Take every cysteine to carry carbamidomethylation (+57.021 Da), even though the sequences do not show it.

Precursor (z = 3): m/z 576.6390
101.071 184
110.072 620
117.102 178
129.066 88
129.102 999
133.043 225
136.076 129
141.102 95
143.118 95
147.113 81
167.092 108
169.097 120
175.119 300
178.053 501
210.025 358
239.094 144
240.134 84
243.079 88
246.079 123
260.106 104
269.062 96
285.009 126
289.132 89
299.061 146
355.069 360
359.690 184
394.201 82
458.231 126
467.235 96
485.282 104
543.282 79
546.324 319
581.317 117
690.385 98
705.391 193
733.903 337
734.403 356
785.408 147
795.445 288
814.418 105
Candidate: not identified
Observed mass: 1726.895 Da

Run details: The analysed material came from Macrostomum lignano. Footprint, tail tissue or PNA pull-down proteins reduced (DTT), alkylated (iodoacetamide), digested with trypsin, chymotrypsin, V8, LysC or LysN, ZipTip C18 cleanup; nano-HPLC C18 column coupled to Q Exactive. Sample details: strain: DV1; material: adhesive footprints. The digesting enzyme was trypsin. The spectra come from Q Exactive, and fragmentation was by HCD.